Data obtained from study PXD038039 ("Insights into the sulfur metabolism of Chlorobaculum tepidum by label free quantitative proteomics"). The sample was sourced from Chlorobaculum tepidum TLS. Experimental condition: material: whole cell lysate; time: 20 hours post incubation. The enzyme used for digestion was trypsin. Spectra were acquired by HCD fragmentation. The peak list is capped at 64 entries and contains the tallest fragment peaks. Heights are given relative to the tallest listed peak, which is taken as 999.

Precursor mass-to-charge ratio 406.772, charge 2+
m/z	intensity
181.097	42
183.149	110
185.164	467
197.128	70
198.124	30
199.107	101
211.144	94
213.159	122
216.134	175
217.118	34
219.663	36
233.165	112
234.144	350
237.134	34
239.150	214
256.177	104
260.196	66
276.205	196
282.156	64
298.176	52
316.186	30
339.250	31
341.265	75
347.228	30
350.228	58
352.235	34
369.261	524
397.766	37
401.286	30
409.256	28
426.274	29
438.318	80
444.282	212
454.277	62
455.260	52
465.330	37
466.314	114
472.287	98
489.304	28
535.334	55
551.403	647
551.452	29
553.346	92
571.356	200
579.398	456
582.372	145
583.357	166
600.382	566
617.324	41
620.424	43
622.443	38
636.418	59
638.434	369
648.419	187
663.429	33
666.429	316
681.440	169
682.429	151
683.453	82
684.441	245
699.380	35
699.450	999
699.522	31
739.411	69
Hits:
1. VIRPLSK [80%]
2. IVRPLSK [15%]
Peaks accounted for under the best match:
234.144 y2
347.228 y3
444.282 y4
600.382 y5
213.159 b2
369.261 b3
466.314 b4
579.398 b5
666.429 b6
216.134 y2-H2O
217.118 y2-NH3
426.274 y4-H2O
582.372 y5-H2O
583.357 y5-NH3
352.235 b3-NH3
648.419 b6-H2O
185.164 a2
341.265 a3
438.318 a4
551.403 a5
638.434 a6
397.766 precursor-H2O²⁺
183.149 internal-PL-CO
211.144 internal-PL
298.176 internal-PLS
454.277 internal-RPLS